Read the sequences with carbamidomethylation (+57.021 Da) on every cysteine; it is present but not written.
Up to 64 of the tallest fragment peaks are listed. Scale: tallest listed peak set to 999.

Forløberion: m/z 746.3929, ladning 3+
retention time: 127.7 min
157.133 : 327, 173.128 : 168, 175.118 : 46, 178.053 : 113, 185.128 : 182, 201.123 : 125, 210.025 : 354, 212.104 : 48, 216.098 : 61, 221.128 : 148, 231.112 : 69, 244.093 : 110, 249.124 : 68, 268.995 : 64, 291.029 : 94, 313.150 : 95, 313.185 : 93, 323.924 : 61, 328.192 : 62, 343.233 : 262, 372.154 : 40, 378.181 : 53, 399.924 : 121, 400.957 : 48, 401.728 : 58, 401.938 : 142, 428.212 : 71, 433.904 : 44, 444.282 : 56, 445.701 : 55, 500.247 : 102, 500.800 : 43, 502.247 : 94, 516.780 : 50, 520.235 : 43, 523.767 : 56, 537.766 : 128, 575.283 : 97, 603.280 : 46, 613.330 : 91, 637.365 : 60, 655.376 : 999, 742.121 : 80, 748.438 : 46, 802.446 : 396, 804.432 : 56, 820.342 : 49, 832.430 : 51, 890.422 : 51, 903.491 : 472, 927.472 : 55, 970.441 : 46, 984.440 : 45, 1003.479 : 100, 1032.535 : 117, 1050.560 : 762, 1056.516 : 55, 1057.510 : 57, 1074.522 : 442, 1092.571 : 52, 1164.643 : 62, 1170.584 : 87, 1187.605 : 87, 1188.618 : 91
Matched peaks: 343.23: y3 +PVK; 444.28: y4 +T; 655.38: y6 +PN; 328.19: y6²⁺; 802.45: y7 +F; 401.73: y7²⁺; 903.49: y8 +T; 1050.56: y9 +F; 185.13: b2 +AL; 313.19: b3 +Q; 428.21: b4 +D; 575.28: b5 +F; 832.43: b7 +KE; 1003.48: b9 +GN; 502.25: b9²⁺; 1074.52: b10 +A; 537.77: b10²⁺; 1187.61: b11 +I; 637.37: y6-H2O; 516.78: y9-H2O²⁺; 1056.52: b10-H2O; 1170.58: b11-NH3; 157.13: a2; 212.10: internal PN; 216.10: internal NT; 221.13: internal FT-CO; 231.11: internal FT-H2O; 244.09: internal QD; 249.12: internal FT; 313.15: internal PNT; 372.15: internal EGNA; 1057.51: b10-H2O M+1; 1188.62: b11 M+1
Potential peptides: {"ALQDFKEGNAIFTFPNTPVK": "99%"}
Modifications: none; Elemental formula: C104H157N25O30; Error: +1.8 ppm; Explained intensity: 70%; Bond coverage: 13 of 19; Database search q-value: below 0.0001; Taxon: Homo sapiens; Residues whose order the peaks leave open: A1-L2, K6-E7, G8-N9, P15-N16, P18-K20

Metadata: Species listed for the study: Homo sapiens and Mus musculus. The peptides come from proteins digested with trypsin. The mass spectrometer was Q Exactive.